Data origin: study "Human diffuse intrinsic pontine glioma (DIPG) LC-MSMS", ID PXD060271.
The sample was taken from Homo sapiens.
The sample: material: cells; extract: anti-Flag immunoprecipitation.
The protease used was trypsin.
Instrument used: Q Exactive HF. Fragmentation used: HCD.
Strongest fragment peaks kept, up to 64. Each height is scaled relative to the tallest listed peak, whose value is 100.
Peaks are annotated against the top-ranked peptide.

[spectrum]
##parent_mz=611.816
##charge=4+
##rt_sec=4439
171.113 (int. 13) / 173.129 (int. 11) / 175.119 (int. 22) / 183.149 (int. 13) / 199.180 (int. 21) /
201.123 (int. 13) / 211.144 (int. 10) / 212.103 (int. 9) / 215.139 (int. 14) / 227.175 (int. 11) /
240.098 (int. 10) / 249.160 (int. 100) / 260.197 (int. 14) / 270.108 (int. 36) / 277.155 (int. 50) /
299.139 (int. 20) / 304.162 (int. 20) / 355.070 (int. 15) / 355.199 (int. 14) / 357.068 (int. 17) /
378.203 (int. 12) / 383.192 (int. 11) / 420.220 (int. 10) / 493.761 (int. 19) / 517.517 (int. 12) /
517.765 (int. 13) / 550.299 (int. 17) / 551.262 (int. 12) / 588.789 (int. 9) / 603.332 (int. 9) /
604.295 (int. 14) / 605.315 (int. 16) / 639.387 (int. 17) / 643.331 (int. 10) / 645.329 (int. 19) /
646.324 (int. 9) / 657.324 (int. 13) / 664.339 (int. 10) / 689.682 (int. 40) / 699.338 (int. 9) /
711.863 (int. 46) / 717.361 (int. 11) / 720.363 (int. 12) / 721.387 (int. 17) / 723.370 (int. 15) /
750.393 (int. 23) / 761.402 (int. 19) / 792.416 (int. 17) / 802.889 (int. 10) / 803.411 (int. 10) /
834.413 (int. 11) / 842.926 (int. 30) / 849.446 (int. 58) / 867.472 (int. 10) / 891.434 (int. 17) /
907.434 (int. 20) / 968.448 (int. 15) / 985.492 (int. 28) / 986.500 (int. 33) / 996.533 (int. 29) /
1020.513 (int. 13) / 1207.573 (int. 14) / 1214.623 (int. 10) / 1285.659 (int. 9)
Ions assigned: 260.197 [y2], 721.387 [y6], 792.416 [y7], 849.446 [y8], 986.500 [y9], 493.761 [y9++], 550.299 [y10++], 1214.623 [y11], 1285.659 [y12], 643.331 [y12++], 711.863 [y13++], 761.402 [y14++], 842.926 [y15++], 985.492 [y18++], 657.324 [y18+++], 689.682 [y19+++], 517.517 [y19++++], 723.370 [y20+++], 277.155 [b2], 378.203 [b3], 834.413 [y15-NH3++], 249.160 [a2], 215.139 [internal-LT], 270.108 [internal-PGD], 383.192 [internal-PGDI], 517.765 [y19++++ M+1]
Best match: YLTPGDIYVHADLHGATSC(+71.04)VIK [leaning]
Measured neutral mass: 2443.235 Da